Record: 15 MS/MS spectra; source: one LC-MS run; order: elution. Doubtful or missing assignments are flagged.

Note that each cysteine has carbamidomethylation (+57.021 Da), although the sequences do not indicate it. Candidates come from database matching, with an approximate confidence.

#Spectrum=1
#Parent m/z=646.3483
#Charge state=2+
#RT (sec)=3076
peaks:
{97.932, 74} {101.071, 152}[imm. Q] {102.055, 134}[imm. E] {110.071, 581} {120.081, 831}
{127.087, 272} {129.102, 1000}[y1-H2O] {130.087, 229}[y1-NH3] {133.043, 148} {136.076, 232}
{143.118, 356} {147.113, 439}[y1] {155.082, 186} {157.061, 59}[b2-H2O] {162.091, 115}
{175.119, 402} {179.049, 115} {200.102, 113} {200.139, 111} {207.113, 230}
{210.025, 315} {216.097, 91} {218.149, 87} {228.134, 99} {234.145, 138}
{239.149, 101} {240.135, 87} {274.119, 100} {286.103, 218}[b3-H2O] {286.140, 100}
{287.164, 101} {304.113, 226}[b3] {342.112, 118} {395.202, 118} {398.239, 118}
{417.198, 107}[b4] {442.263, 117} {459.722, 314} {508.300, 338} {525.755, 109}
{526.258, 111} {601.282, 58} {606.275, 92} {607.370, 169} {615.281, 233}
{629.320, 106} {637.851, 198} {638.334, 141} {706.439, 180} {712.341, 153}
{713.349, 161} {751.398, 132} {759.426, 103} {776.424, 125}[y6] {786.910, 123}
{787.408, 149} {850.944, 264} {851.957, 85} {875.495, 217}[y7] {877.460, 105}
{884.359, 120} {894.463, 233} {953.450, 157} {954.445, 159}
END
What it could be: {"SSEIVKQEMIK": 0.90}
Mods: none
Monoisotopic mass: 1290.6853 Da
Mass error: -2.5 ppm
Matched intensity: 24%
Order not shown by the fragments: S1-E3, K6-I10

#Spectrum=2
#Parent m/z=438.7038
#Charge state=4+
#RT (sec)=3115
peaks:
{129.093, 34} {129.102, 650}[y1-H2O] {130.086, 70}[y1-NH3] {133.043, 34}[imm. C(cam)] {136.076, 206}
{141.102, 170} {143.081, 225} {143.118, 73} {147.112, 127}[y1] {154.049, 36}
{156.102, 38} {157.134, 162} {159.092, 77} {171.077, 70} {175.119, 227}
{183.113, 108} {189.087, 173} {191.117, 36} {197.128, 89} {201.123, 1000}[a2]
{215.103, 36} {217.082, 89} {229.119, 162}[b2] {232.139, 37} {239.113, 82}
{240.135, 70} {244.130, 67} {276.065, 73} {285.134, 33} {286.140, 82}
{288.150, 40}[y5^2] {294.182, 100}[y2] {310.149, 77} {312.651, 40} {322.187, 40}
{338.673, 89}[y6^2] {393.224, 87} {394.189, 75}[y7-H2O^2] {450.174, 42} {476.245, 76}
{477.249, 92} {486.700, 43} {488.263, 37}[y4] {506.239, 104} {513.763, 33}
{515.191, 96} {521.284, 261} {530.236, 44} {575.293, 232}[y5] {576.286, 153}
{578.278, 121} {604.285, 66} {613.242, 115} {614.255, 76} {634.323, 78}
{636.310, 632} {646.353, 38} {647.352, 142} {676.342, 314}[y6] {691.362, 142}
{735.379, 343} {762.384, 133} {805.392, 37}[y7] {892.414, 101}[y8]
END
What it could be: {"DLEKDCVSETSGHFK": 0.99}
Mods: only the fixed ones
Monoisotopic mass: 1750.7832 Da
Mass error: +1.6 ppm
Matched intensity: 36%
Order not shown by the fragments: D1-L2, E3-V7, G12-H13

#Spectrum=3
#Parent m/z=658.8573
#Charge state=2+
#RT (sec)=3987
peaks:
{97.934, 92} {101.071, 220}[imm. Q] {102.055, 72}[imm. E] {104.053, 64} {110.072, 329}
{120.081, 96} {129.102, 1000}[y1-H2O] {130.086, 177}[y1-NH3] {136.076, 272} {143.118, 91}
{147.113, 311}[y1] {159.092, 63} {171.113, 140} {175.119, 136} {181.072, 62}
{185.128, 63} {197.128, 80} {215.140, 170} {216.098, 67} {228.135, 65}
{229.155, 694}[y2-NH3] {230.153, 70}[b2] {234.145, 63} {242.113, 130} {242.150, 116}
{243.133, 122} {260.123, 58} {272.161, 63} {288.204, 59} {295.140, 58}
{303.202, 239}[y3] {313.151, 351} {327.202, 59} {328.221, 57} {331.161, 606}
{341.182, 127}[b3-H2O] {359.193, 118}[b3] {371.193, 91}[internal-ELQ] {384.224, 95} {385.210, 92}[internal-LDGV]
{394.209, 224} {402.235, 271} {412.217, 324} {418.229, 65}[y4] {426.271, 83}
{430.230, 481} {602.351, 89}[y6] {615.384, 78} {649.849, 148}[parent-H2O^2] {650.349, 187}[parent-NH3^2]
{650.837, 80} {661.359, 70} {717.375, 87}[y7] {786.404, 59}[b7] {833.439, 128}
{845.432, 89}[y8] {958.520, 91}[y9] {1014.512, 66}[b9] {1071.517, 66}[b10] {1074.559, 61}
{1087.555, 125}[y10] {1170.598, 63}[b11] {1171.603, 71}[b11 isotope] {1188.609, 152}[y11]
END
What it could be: {"KTELQDALDGVK": 0.99}
Mods: none
Monoisotopic mass: 1315.6983 Da
Mass error: +1.3 ppm
Matched intensity: 46%
Order not shown by the fragments: none

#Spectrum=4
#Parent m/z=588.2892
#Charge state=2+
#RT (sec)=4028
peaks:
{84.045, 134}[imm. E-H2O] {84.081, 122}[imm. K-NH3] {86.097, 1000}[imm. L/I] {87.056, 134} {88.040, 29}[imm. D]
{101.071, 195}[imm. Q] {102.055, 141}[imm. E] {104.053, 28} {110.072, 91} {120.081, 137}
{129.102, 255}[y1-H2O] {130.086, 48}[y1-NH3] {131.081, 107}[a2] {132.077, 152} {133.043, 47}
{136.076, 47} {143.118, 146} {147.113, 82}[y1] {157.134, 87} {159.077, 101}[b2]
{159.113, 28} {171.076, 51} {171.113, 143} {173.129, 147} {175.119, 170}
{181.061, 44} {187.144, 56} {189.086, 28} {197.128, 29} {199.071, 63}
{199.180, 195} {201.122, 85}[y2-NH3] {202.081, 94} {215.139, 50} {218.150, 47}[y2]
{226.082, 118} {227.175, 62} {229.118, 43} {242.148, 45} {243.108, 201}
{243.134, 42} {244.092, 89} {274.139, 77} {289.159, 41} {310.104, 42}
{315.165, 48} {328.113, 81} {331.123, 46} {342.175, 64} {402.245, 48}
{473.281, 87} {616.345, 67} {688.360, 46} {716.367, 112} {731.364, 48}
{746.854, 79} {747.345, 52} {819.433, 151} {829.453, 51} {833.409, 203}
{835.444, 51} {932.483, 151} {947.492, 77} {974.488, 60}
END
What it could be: {"SAQDLWQEAK": 0.60}

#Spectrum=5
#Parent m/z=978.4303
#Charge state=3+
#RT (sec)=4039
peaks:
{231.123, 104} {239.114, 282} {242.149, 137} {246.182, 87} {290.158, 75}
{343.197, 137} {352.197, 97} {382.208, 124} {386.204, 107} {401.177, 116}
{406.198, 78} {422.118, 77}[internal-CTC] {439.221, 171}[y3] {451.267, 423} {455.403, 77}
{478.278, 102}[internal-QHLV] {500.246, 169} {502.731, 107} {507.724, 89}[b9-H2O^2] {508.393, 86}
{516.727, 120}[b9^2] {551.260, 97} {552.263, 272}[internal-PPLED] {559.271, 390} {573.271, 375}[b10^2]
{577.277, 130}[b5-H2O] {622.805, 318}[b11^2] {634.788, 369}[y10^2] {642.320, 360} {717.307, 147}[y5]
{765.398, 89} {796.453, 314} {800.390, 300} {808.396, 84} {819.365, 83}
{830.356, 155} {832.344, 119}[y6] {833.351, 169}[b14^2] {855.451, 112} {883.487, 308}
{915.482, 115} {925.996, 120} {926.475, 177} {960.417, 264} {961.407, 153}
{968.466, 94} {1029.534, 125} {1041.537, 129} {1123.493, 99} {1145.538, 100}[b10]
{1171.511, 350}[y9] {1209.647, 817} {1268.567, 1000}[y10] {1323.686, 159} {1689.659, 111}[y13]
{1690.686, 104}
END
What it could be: {"VDDKHGDQHLVCTCPPLEDYDYEK": 0.90}
Mods: only the fixed ones
Monoisotopic mass: 2932.2644 Da
Mass error: +1.6 ppm
Matched intensity: 37%
Order not shown by the fragments: V1-H9, C12-C14, P16-E18, Y20-D21, Y22-K24

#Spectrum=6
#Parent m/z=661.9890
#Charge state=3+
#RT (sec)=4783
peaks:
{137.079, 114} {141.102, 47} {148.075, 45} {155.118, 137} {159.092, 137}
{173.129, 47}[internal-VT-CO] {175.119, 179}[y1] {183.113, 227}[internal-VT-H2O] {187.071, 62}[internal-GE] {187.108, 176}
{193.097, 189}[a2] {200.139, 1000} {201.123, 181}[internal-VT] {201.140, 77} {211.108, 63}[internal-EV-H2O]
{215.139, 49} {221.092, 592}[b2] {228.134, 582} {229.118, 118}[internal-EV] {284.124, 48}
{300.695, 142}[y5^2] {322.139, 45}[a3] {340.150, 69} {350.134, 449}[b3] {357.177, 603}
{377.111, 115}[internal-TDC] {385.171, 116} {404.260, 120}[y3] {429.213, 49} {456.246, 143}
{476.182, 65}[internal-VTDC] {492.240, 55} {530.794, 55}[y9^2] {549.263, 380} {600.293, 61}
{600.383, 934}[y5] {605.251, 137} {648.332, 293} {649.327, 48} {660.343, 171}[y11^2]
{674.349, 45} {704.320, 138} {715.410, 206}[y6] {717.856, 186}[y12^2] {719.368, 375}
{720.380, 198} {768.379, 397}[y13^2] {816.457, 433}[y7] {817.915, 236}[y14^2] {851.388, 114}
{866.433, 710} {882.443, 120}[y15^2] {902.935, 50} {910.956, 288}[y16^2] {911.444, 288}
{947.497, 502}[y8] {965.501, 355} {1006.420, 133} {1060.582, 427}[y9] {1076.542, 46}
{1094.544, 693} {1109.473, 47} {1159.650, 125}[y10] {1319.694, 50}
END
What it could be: {"YGEVTDCVLMTDPVTKR": 0.99}
Mods: only the fixed ones
Monoisotopic mass: 1982.9441 Da
Mass error: +0.5 ppm
Matched intensity: 47%
Order not shown by the fragments: P13-V14, T15-K16

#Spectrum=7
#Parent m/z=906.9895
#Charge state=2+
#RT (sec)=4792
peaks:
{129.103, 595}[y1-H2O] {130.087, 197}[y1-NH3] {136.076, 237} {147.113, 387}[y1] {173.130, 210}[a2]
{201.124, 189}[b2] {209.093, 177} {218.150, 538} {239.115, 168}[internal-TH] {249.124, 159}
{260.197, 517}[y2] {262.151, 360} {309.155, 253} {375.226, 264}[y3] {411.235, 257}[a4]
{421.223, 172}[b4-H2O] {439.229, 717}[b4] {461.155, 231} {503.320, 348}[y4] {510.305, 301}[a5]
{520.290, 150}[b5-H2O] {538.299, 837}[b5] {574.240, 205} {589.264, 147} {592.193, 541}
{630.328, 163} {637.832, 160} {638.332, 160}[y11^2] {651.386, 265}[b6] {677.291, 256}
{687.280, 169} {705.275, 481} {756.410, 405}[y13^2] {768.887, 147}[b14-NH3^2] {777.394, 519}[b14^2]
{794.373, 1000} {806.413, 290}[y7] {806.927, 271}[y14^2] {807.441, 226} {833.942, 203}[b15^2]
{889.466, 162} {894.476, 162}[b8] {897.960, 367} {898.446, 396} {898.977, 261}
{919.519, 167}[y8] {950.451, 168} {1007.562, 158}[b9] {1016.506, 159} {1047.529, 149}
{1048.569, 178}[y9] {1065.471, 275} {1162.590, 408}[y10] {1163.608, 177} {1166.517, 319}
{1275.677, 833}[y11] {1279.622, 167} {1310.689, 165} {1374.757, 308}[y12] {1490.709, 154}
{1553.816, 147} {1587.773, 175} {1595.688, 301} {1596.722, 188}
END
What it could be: {"SLTHVLNELTSDKDLK": 0.99}
Mods: none
Monoisotopic mass: 1811.9629 Da
Mass error: +0.9 ppm
Matched intensity: 52%
Order not shown by the fragments: S1-L2, T10-D12

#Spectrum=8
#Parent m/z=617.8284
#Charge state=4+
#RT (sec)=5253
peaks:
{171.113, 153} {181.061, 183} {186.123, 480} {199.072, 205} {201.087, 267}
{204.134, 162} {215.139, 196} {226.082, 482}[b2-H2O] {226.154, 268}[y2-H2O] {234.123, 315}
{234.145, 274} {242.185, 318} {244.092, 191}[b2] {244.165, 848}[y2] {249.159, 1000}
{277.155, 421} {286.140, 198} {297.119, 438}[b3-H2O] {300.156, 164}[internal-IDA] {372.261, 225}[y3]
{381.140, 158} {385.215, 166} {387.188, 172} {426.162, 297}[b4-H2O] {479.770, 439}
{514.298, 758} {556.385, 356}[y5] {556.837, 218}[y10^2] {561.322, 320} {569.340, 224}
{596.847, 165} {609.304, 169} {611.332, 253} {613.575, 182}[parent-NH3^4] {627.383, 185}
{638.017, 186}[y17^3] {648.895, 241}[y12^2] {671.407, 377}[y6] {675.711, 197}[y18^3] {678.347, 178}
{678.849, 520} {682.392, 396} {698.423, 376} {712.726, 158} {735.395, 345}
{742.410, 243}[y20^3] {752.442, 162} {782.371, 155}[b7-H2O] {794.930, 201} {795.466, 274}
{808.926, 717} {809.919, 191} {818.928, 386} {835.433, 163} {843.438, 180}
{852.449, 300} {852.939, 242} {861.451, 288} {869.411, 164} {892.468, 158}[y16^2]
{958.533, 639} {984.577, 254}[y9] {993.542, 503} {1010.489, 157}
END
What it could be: {"ENAELKDENEALKAEIDALKPK": 0.99}
Mods: none
Monoisotopic mass: 2467.2806 Da
Mass error: +1.6 ppm
Matched intensity: 29%
Order not shown by the fragments: E1-N2, A3-E4, D7-E10, A11-L12, A14-I16, A18-L19, P21-K22

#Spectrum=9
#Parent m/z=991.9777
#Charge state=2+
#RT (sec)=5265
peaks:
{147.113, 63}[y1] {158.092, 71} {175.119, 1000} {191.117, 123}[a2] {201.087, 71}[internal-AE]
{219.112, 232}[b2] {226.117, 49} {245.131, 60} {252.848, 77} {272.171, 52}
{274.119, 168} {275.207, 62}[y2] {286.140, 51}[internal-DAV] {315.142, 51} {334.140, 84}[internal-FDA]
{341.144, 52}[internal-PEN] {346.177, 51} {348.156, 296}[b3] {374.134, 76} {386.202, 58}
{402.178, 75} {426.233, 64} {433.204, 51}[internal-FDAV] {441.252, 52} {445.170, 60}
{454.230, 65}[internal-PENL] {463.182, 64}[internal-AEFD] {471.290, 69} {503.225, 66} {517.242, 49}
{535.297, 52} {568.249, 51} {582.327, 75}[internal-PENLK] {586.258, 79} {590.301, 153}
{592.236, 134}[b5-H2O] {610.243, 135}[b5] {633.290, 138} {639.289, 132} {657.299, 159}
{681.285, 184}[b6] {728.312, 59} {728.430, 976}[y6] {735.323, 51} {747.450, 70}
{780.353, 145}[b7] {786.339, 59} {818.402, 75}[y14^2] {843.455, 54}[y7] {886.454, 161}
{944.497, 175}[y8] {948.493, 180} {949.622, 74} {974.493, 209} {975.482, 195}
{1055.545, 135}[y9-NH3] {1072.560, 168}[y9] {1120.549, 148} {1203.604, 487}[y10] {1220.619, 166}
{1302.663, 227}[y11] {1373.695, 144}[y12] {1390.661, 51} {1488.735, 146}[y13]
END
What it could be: {"FAEFDAVMQTDPENLKK": 0.99}
Mods: none
Monoisotopic mass: 1981.9455 Da
Mass error: -2.4 ppm
Matched intensity: 51%
Order not shown by the fragments: F1-A2, P12-L15

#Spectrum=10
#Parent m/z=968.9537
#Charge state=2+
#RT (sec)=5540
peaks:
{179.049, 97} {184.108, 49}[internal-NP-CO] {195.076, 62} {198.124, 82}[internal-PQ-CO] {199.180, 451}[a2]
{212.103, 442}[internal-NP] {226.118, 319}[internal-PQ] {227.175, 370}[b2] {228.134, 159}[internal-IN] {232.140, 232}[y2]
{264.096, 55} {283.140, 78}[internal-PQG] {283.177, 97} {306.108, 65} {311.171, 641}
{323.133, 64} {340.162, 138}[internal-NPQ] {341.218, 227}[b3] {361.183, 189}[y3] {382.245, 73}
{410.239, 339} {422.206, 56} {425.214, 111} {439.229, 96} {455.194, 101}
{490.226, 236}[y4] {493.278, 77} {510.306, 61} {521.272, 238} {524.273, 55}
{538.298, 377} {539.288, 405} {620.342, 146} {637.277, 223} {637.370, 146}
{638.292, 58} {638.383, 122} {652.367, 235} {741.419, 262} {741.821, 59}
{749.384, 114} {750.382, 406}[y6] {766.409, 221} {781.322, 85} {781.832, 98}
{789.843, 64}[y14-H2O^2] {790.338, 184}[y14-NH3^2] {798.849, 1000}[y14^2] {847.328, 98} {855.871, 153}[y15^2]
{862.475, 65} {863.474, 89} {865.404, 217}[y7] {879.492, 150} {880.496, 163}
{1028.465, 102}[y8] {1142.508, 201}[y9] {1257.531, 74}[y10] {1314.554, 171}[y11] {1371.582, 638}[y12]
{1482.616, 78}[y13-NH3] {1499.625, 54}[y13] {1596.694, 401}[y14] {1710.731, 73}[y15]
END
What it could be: {"IINPQGGDNYDLFEEGR": 0.99}
Mods: none
Monoisotopic mass: 1935.8963 Da
Mass error: -1.8 ppm
Matched intensity: 56%
Order not shown by the fragments: L12-F13, G16-R17

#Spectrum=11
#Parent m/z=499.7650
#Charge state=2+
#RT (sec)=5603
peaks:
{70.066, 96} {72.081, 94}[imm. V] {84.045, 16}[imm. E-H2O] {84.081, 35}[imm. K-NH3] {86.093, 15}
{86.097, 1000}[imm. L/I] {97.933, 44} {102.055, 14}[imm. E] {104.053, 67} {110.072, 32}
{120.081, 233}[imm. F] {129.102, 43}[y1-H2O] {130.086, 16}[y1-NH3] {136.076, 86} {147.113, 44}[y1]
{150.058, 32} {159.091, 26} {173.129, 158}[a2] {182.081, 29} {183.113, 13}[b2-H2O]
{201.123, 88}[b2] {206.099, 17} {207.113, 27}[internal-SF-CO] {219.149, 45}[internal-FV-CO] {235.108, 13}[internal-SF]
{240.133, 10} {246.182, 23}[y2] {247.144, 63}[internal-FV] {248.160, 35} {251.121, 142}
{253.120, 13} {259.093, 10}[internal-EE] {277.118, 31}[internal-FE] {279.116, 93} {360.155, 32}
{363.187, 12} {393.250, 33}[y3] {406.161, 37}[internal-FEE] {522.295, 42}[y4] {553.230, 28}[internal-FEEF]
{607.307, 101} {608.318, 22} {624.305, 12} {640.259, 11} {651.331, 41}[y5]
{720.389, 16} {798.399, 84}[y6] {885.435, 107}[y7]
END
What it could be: {"ISFEEFVK": 0.99}
Mods: none
Monoisotopic mass: 997.5120 Da
Mass error: +3.4 ppm
Matched intensity: 71%
Order not shown by the fragments: none

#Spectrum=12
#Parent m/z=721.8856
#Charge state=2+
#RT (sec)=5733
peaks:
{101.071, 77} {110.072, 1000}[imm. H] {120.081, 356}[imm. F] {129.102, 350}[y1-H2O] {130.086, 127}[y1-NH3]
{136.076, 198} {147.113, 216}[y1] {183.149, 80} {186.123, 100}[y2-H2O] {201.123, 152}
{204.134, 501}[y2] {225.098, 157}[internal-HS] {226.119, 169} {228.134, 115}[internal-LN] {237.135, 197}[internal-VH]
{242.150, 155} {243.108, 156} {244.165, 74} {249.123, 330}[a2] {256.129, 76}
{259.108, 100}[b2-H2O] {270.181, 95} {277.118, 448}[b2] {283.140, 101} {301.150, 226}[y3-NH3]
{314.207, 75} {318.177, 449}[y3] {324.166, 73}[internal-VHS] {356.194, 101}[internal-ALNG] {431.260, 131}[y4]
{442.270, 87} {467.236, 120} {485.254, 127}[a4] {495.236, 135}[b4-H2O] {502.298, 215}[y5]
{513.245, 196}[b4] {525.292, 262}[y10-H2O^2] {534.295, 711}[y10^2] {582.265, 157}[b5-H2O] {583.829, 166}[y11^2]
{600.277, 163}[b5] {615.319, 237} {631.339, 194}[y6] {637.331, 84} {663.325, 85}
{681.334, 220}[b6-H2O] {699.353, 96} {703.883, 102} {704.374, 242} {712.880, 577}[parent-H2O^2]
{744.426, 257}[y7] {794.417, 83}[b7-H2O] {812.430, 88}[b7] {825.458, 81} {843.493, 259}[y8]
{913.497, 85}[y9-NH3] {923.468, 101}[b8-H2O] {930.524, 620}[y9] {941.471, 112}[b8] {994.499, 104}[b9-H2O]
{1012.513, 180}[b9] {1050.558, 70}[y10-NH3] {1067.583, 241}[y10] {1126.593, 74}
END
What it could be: {"EFVHSVIEALNGK": 0.99}
Mods: none
Monoisotopic mass: 1441.7565 Da
Mass error: +0.1 ppm
Matched intensity: 80%
Order not shown by the fragments: E1-F2

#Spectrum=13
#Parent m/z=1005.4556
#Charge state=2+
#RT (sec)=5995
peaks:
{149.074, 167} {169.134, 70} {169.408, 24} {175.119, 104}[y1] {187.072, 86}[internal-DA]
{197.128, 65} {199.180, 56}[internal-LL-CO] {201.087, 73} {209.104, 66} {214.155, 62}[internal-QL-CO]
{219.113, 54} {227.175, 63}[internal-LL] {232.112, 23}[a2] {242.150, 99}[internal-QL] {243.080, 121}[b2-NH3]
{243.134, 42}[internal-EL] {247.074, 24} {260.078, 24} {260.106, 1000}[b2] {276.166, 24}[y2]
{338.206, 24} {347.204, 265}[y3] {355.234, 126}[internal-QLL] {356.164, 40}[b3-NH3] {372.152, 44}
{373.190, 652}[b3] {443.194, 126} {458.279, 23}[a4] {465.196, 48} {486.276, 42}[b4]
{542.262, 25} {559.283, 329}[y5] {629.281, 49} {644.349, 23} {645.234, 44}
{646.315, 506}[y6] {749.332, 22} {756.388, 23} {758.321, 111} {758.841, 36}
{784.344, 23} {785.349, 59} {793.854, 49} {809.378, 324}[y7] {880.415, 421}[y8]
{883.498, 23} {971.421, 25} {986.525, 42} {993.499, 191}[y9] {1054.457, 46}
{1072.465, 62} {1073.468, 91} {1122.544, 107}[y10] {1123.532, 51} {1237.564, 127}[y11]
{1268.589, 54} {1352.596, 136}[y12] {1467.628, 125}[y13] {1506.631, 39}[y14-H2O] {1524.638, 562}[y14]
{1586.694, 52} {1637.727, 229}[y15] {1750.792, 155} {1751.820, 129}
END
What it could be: {"MQLLGDDDELAYSPDATR": 0.99}
Mods: none
Monoisotopic mass: 2008.9048 Da
Mass error: -4.0 ppm
Matched intensity: 75%
Order not shown by the fragments: M1-Q2, P14-D15

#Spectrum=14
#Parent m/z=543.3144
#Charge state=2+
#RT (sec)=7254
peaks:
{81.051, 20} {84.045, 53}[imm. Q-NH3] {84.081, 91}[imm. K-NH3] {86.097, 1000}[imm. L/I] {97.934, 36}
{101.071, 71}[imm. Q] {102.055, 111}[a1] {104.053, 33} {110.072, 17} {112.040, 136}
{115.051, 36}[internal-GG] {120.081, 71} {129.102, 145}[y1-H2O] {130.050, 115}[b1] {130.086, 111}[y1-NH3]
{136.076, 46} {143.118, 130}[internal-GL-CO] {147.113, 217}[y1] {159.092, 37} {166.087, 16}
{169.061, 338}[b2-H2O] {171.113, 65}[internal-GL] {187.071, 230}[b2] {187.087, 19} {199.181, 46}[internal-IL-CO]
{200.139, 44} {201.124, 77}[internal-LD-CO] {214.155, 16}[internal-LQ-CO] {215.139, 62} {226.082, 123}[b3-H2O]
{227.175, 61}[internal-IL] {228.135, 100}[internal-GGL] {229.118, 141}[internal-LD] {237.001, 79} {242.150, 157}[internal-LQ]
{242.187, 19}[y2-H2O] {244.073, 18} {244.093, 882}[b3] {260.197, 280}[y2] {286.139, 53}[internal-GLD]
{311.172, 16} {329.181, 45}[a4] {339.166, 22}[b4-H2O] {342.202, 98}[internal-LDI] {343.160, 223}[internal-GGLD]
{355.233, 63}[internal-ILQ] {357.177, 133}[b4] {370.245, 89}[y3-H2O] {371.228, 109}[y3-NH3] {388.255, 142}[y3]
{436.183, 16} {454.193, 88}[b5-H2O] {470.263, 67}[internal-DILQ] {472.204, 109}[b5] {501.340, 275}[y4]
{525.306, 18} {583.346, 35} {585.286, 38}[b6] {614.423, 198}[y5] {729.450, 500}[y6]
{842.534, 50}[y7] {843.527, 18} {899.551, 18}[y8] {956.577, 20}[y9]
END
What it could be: {"[Acetyl]-SGGLDILQLK": 0.99}
Mods: acetylation on the N-terminus
Monoisotopic mass: 1084.6128 Da
Mass error: +1.3 ppm
Matched intensity: 90%
Order not shown by the fragments: none

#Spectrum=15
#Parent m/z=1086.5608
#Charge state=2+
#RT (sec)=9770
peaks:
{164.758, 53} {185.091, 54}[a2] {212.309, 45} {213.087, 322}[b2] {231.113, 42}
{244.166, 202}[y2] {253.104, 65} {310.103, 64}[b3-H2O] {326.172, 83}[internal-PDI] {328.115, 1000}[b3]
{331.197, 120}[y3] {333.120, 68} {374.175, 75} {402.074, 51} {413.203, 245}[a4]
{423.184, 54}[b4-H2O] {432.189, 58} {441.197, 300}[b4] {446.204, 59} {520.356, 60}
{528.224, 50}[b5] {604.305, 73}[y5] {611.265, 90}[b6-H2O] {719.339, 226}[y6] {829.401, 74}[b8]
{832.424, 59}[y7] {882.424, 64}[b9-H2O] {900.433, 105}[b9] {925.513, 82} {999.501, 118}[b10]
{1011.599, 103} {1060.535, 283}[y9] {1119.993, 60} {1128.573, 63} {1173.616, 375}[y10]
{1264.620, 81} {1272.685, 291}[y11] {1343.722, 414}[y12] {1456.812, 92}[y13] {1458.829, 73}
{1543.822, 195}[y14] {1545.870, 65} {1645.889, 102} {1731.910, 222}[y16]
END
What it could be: {"DPDISTSLAVLDLIDCISPK": 0.99}
Mods: only the fixed ones
Monoisotopic mass: 2171.1032 Da
Mass error: +1.8 ppm
Matched intensity: 81%
Order not shown by the fragments: D1-P2, D12-L13, C16-I17, P19-K20

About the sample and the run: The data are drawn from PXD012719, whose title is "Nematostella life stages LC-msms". Sample origin: Nematostella vectensis. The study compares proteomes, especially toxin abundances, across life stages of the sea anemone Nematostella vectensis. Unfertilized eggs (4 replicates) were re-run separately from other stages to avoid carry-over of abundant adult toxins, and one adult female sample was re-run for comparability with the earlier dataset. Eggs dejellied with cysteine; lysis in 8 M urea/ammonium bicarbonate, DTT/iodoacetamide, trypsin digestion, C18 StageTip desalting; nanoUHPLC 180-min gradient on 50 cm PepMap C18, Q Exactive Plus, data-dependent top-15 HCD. Digestion enzyme: trypsin. Which fragmentation method? HCD.